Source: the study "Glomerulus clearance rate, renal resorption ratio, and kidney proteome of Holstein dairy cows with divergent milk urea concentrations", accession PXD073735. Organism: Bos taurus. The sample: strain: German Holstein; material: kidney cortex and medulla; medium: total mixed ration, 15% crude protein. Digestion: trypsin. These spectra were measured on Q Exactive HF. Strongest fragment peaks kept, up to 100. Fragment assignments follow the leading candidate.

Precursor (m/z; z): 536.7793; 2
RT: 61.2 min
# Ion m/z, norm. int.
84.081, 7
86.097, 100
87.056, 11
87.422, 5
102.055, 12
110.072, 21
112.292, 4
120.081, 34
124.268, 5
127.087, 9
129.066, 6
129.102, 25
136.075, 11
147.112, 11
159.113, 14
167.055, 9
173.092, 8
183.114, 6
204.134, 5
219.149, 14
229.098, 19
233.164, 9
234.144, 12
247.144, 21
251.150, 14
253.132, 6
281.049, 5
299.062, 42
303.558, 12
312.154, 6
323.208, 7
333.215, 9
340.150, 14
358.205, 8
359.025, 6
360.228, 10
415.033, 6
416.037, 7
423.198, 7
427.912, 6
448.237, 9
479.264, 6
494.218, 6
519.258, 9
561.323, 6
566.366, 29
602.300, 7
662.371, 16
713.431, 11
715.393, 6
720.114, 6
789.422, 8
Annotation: y1 at 147.112 | y2 at 234.144 | y3 at 333.215 | y4 at 448.237 | y5 at 561.323 | y6 at 662.371 | b3 at 340.150 | y1-H2O at 129.102 | y7-H2O at 715.393 | y7-H2O++ at 358.205 | b5-H2O at 494.218 | a3 at 312.154 | K-NH3 immonium at 84.081 | L/I immonium at 86.097
Peptide matches: {"(-17.03)-QDLATLDVSK": 0.99}
Elemental formula: C46H77N11O18 | Calculated monoisotopic mass: 1071.5448 Da | Precursor error: -0.7 ppm | Explained intensity: 36% | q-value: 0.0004 | Species: Bos taurus | Stretches of unproven order: Q1-L3